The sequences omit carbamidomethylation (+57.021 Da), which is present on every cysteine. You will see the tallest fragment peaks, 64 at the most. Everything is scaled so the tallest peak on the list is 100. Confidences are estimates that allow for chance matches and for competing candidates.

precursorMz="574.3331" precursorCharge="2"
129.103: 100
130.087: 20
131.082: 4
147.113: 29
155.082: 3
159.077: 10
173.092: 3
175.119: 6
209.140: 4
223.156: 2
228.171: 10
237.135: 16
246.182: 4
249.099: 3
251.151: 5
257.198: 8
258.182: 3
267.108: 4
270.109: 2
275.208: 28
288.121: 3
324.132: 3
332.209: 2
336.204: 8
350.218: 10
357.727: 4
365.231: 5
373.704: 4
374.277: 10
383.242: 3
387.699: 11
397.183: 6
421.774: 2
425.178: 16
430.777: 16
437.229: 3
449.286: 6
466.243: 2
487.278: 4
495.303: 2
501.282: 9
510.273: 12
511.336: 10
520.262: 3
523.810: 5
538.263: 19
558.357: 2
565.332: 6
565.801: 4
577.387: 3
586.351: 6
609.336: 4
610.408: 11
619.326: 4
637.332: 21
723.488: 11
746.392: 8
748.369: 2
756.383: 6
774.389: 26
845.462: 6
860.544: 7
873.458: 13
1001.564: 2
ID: TGEHLVHVKK
Confidence: 99%
Mods: none
Chemical formula: C51H86N16O14
Calculated mass: 1146.6509 Da
Protein: Filamin-A (FLNA, P21333)
Position in protein: 2016-2025
Neutral mass: 1146.652 Da
Stretches of unproven order: none
Interpreted peaks: y1-H2O at 129.103; y1 at 147.113; y2 at 275.208; b7 at 774.389; b6 at 637.332; y1-NH3 at 130.087; b5 at 538.263; int VH at 237.135; b4 at 425.178; y7^2 at 430.777; b8 at 873.458; y6 at 723.488; y5 at 610.408; b7^2 at 387.699; y4 at 511.336; y3 at 374.277; b2 at 159.077; int VK at 228.171; int HLV at 350.218; b9^2 at 501.282; int VHV at 336.204; a7 at 746.392; y2-H2O at 257.198; y7 at 860.544; a4 at 397.183; b7-H2O at 756.383; parent-H2O^2 at 565.332; int LVHV at 449.286; a8 at 845.462; y9^2 at 523.810; int HVK at 365.231; int HL at 251.151; int EH at 267.108; int HLVH at 487.278; a6 at 609.336; b6-H2O at 619.326; int VH-CO at 209.140; a2 at 131.082; y2-NH3 at 258.182; int EH-H2O at 249.099; int GEH at 324.132; b3 at 288.121; b8^2 at 437.229; int HL-CO at 223.156; b9 at 1001.564; y8^2 at 495.303; b3-H2O at 270.109

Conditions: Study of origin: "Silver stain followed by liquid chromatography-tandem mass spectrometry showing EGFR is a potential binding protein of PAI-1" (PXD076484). This one is from Homo sapiens. Sample details: strain: Panc-1; material: pancreatic ductal adenocarcinoma cells; treatment: pull-down with bait Flag-PAI-1; extract: anti-Flag immunoprecipitate. Protein cleavage by trypsin. Instrument = Q Exactive Plus; fragmentation = HCD.